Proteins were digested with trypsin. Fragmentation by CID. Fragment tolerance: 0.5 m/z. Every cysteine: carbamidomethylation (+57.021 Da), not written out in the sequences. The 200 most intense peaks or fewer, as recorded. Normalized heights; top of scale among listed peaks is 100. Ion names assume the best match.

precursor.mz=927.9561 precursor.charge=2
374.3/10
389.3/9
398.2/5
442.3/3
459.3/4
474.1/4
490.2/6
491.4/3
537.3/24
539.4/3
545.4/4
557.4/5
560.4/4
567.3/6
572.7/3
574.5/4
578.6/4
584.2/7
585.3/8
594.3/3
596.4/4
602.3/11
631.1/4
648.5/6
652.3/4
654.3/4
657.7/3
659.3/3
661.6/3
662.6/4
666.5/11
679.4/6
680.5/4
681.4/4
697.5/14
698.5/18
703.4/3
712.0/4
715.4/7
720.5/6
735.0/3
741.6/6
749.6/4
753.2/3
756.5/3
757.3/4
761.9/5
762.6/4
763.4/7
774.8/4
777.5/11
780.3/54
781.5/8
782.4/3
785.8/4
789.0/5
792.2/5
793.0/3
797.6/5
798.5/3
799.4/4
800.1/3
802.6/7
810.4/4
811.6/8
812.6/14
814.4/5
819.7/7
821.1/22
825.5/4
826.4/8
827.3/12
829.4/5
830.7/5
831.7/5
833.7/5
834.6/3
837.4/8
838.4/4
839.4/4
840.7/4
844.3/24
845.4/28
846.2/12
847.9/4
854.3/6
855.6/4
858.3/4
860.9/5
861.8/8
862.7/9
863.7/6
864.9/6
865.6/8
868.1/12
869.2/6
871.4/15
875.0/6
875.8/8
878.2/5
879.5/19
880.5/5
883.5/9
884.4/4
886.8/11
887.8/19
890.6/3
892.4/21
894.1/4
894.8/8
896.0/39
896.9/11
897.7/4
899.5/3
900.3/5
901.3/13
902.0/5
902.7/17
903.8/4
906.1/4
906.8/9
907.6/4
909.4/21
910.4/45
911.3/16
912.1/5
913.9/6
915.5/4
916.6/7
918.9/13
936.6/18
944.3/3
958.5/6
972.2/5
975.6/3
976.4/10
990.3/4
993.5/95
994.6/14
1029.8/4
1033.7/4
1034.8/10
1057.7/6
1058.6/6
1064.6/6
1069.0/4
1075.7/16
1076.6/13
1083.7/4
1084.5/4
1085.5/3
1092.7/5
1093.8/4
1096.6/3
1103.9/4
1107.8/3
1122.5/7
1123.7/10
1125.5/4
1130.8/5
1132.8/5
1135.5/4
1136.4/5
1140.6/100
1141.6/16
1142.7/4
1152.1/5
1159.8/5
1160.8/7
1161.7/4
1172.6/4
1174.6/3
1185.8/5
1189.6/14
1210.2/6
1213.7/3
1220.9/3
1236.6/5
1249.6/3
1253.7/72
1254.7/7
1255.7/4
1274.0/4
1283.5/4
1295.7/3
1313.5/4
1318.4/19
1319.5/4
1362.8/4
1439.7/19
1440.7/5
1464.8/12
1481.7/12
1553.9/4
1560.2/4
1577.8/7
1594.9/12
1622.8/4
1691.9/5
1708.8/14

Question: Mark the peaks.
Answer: 374.3 (y3+ +LNK), 537.3 (y4+ +Y), 666.5 (y5+ +E), 780.3 (y6+ +N), 879.5 (y7+ +V), 936.6 (y8+ +G), 993.5 (y9+ +G), 1140.6 (y10+ +M[+15.9949]), 1253.7 (y11+ +L), 1439.7 (y12+ +W), 1553.9 (y13+ +N), 777.5 (y13++), 821.1 (y14++ +S), 871.4 (y15++ +T), 602.3 (b5+), 715.4 (b6+ +L), 976.4 (b9+ +M[+15.9949]GG), 1075.7 (b10+ +V), 1189.6 (b11+ +N), 1481.7 (b13+ +EY), 1594.9 (b14+ +L), 1708.8 (b15+ +N), 763.4 (y6-NH3+), 975.6 (y9-H2O+), 1236.6 (y11-NH3+), 1622.8 (y14-H2O+), 585.3 (b5-NH3+), 697.5 (b6-H2O+), 844.3 (b7-H2O+), 845.4 (b7-NH3+), 958.5 (b9-H2O+), 1172.6 (b11-NH3+), 918.9 (precursor-H2O++), 781.5 (y6+ 13C), 846.2 (b7-NH3+ 13C), 880.5 (y7+ 13C), 994.6 (y9+ 13C), 1076.6 (b10+ 13C), 1141.6 (y10+ 13C), 1254.7 (y11+ 13C), 1440.7 (y12+ 13C)

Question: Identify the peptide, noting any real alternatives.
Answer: LTSNWLM[+15.9949]GGVNEYLNK - 0.99

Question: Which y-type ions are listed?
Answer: y3, y4, y5, y6, y7, y8, y9, y10, y11, y12, y13, y14 and y15.

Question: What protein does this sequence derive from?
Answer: Aspartyl/glutamyl-tRNA(Asn/Gln) amidotransferase subunit B (gatB, A6QIC7), residues 339 to 354.